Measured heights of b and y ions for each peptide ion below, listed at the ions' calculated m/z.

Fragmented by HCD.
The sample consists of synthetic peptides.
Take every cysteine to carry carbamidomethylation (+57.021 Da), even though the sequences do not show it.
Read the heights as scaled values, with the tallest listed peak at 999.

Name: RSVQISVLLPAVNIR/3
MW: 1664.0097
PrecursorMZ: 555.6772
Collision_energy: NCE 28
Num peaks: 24
175.119 15 y1
244.140 3 b2
292.679 5 b5++
335.206 300 y6++
336.195 46 b6++
343.209 5 b3
385.730 56 b7++
391.748 25 y7++
402.246 17 y3
442.272 89 b8++
471.267 31 b4
498.814 4 b9++
501.314 41 y4
572.352 63 y5
584.352 24 b5
669.404 999 y6
671.383 103 b6
770.452 338 b7
782.488 100 y7
883.536 340 b8
895.572 56 y8
994.641 11 y9
996.620 128 b9
1081.673 4 y10

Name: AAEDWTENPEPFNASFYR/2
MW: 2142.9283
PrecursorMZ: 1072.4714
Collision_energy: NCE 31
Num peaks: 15
143.081 56 b2
175.119 104 y1
272.124 25 b3
338.182 29 y2
387.151 74 b4
485.251 49 y3
572.283 110 y4
643.320 95 y5
757.363 100 y6
904.431 37 y7
1001.484 774 y8
1130.526 74 y9
1227.579 999 y10
1341.622 405 y11
1571.713 61 y13

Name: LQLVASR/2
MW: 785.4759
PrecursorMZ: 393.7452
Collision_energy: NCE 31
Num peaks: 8
175.119 114 y1
242.150 377 b2
262.151 44 y2
333.188 158 y3
355.234 36 b3
432.257 340 y4
545.341 999 y5
673.399 131 y6

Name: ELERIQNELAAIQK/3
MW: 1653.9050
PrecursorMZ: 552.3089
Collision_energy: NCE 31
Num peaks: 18
147.113 201 y1
243.134 91 b2
275.171 226 y2
388.255 243 y3
459.293 341 y4
506.757 73 b8++
530.330 999 y5
598.817 30 b10++
641.362 82 b5
642.375 130 y11++
643.414 609 y6
706.896 492 y12++
763.438 25 y13++
769.420 100 b6
772.456 132 y7
883.463 72 b7
886.499 191 y8
1012.506 125 b8

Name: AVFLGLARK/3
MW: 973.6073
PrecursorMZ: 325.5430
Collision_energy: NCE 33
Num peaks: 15
147.113 36 y1
171.113 195 b2
187.629 3 y3++
244.171 28 y4++
272.682 57 y5++
303.214 30 y2
318.181 51 b3
329.224 70 y6++
374.251 179 y3
402.758 12 y7++
452.292 3 y8++
487.335 84 y4
544.357 999 y5
657.441 246 y6
804.509 23 y7

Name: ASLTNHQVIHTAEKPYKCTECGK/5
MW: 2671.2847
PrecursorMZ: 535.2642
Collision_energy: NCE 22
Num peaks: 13
147.113 49 y1
159.076 999 b2
272.160 56 b3
364.165 66 y3
373.208 66 b4
377.647 52 y6++
381.504 95 y9+++
524.578 95 y13+++
570.264 251 y14+++
571.752 202 y9++
607.959 103 y15+++
640.982 173 y16+++
786.363 116 y13++